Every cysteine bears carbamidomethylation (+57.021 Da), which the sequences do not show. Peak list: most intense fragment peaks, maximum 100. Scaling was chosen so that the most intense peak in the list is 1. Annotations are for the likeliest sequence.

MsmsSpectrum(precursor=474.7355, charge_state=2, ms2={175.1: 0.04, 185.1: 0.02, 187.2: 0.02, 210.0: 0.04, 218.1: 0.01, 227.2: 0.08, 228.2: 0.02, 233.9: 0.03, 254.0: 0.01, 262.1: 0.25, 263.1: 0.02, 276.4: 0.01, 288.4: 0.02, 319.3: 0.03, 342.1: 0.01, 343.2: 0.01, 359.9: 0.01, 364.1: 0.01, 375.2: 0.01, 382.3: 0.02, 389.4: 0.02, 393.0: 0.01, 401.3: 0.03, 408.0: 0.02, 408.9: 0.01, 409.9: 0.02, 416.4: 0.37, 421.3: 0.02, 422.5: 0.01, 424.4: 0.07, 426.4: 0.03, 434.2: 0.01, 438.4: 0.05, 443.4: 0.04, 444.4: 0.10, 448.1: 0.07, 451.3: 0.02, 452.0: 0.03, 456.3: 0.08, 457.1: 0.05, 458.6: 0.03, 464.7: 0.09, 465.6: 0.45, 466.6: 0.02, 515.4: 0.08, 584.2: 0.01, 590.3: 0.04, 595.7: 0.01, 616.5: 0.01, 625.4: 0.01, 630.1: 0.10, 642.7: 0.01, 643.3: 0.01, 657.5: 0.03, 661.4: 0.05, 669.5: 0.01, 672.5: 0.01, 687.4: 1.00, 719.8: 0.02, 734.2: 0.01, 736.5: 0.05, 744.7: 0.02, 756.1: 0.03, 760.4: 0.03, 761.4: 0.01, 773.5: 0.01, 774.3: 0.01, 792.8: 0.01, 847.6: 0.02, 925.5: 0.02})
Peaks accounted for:
mz,ion
175.1,y1 +R
401.3,y3 +II
458.6,y4 +G
515.4,y5 +G
630.1,y6 +N[+0.9840]
687.4,y7 +G
847.6,y8 +C
424.4,y8(2+)
262.1,b2 +TC
319.3,b3 +G
661.4,b7
465.6,precursor-H2O(2+)
Candidates: {"TCGN[+0.9840]GGIIR": "almost certain, 99%"}
PTMs: deamidation on N4; Theoretical neutral mass: 947.4495 Da; Bonds covered: 8 of 8; Species: Serendipita vermifera; Observed mass: 947.456 Da; Order taken from the database: none

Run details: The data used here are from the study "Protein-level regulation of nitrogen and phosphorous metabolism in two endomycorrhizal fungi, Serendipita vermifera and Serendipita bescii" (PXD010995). organism=Serendipita vermifera MAFF 305830. The sample: method: 2D LC-MS/MS, LTQ Orbitrap. For digestion, trypsin was used. The fragment scans are low resolution (about ±0.5 m/z).